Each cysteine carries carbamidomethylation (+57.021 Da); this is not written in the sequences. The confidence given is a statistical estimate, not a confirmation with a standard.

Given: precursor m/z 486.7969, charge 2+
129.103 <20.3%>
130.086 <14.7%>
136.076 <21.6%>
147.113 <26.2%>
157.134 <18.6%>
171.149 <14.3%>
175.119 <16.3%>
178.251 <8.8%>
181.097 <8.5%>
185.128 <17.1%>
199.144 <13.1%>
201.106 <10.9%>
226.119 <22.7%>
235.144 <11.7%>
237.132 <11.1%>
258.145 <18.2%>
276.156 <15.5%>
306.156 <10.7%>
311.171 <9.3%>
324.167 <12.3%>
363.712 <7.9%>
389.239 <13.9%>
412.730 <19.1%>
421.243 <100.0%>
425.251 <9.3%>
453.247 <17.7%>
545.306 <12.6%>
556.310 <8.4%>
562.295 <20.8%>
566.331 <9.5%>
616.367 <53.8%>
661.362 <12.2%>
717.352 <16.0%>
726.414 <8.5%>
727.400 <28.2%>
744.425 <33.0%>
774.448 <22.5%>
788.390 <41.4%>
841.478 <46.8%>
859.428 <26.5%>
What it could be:
#1 VVLVTAGGTR - fairly high
Molecular formula: C42H77N13O13 | Theoretical neutral mass: 971.5764 Da | Error: +2.9 ppm | Backbone bonds with an ion: 4 of 9 | Protein: Coenzyme A biosynthesis bifunctional protein CoaBC (coaBC, Q2RK29) | Measured neutral mass: 971.579 Da
Assigned peaks: 171.15 [a2]; 175.12 [y1]; 199.14 [b2]; 562.30 [y6]; 661.36 [y7]; 774.45 [y8]
Probably mixed in: MPQGGIIEK, 2+, precursor 486.76. Ions: 147.11 [y1]; 276.16 [y2]; 389.24 [y3]; 616.37 [y6]; 744.43 [y7]; 841.48 [y8]

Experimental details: The analysed material came from Moorella thermoacetica ATCC 39073. Protein cleavage by trypsin. Acquisition details: instrument Orbitrap Fusion Lumos, fragmentation HCD.